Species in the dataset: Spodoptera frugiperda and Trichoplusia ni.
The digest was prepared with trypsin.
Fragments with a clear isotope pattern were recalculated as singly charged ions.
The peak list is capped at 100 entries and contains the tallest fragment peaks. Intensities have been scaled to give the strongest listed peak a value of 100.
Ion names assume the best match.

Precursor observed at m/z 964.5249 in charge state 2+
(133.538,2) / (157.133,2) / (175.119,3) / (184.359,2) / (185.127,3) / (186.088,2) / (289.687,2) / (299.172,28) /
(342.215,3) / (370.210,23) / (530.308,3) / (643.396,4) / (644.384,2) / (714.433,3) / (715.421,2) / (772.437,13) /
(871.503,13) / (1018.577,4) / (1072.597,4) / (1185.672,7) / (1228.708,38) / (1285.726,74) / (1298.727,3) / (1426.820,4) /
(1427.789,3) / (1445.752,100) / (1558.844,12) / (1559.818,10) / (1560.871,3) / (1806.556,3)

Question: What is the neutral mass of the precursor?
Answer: Result 1927.035 Da; calc: (m/z − 1.00728) × 2.

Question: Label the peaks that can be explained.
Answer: 175.119 [y1 +R], 530.308 [y5], 643.396 [y6 +L], 772.437 [y7 +E], 871.503 [y8 +V], 1018.577 [y9 +F], 1228.708 [y11 +PL], 1285.726 [y12 +G], 1445.752 [y13 +C[Carbamidomethyl]], 1558.844 [y14 +L], 185.127 [b2 +AL], 299.172 [b3 +N], 370.210 [b4 +A], 157.133 [a2], 342.215 [a4], 186.088 [internal NA]

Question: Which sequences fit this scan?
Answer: ALNALC[Carbamidomethyl]GPLFVELGQAVR
Posterior probability: 0.99
Also possible: none found

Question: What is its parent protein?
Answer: Probable enoyl-CoA hydratase, mitochondrial (SFRICE_003762, A0A2H1VHS6, Spodoptera frugiperda), residues 58 to 75; the same sequence is also encoded elsewhere (other genes: 2).

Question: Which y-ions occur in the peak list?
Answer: y1, y5, y6, y7, y8, y9, y11, y12, y13 and y14.

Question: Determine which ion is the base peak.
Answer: The peak at m/z 1445.752 is assigned to y13, which represents the last 13 residues (CGPLFVELGQAVR), charge 1+.

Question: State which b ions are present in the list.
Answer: b2, b3 and b4.